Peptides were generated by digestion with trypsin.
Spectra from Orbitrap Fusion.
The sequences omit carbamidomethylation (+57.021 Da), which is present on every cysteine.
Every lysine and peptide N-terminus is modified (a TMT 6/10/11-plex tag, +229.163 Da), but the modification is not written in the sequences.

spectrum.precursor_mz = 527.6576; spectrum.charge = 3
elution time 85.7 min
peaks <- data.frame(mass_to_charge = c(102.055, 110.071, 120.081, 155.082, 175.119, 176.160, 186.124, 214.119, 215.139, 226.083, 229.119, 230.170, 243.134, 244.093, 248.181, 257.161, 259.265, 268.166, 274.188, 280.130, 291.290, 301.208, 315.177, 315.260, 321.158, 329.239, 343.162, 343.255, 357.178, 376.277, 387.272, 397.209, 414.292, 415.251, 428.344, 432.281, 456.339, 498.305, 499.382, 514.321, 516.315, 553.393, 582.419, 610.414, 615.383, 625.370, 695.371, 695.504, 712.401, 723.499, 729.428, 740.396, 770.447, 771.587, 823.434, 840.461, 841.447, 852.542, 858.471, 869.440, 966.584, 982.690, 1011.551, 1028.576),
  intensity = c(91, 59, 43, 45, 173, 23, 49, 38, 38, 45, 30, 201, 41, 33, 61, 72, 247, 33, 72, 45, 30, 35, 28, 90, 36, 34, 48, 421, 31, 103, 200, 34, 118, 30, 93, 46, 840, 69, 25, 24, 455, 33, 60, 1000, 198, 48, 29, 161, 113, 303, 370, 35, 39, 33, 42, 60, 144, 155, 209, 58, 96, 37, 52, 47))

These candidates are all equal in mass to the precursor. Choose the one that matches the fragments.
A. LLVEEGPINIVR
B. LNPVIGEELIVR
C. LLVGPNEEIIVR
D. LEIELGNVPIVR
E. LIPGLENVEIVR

E fits best.

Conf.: confident, 99%
Matched peaks:
imm(E)	102.055
int. PG	155.082
y1	175.119
int. NV-CO	186.124
int. NV	214.119
int. LE-CO	215.139
int. EN-H2O	226.083
int. VE	229.119
whole tag	230.170
int. LE	243.134
int. EN	244.093
y2-NH3	257.161
int. IPG	268.166
y2	274.188
a1	315.260
int. ENV	343.162
b1	343.255
int. LEN	357.178
y3	387.272
int. PGLE	397.209
a2	428.344
b2	456.339
y4-H2O	498.305
y4	516.315
b3	553.393
a4	582.419
b4	610.414
y5	615.383
a5	695.504
y6-NH3	712.401
b5	723.499
y6	729.428
y7-H2O	840.461
y7-NH3	841.447
b6	852.542
y7	858.471
b7	966.584
y9-NH3	1011.551
y9	1028.576